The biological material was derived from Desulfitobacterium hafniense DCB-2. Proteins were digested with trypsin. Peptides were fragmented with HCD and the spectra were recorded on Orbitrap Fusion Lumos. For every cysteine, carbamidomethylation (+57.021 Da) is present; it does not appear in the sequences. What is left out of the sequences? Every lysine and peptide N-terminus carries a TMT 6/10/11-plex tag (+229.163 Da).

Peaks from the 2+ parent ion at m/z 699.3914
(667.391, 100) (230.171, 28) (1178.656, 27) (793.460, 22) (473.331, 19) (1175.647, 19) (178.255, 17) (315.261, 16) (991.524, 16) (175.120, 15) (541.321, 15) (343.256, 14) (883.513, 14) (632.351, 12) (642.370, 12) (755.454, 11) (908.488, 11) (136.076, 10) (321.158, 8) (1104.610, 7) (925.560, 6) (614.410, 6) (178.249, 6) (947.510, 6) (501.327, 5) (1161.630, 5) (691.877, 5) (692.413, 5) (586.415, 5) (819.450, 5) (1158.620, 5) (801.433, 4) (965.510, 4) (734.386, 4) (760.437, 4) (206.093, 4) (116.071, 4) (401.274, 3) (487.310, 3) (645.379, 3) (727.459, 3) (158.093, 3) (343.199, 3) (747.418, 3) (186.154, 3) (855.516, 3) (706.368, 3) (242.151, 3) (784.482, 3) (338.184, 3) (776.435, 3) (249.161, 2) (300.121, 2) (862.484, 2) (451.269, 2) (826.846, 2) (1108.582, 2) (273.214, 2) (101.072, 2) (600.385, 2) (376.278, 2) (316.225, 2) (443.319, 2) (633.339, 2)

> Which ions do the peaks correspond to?
y(1)+ 175.120
y(2)+ 338.184
y(3)+ 451.269
y(5)+ 692.413
y(6)+ 793.460
y(7)+ 908.488
b(1)+ 343.256
b(4)+ 706.368
b(5)+ 819.450
b(6)+ 947.510
y(1)-NH3+ 158.093
y(2)-NH3+ 321.158
y(6)-NH3+ 776.435
y(8)-CH4SO+ 991.524
b(3)-CH4SO+ 541.321
b(4)-CH4SO+ 642.370
b(5)-CH4SO+ 755.454
b(6)-CH4SO+ 883.513
a(1)+ 315.261
prec-CH4SO++ 667.391
internal TLQ 343.199
Q immonium 101.072
Y immonium 136.076
cleaved tag 230.171

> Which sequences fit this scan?
LM(+15.99)DTLQLYR
ID confidence: 99%

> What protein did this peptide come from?
Methyl-accepting chemotaxis sensory transducer (Dhaf_2112, B8FS10), residues 119 to 127.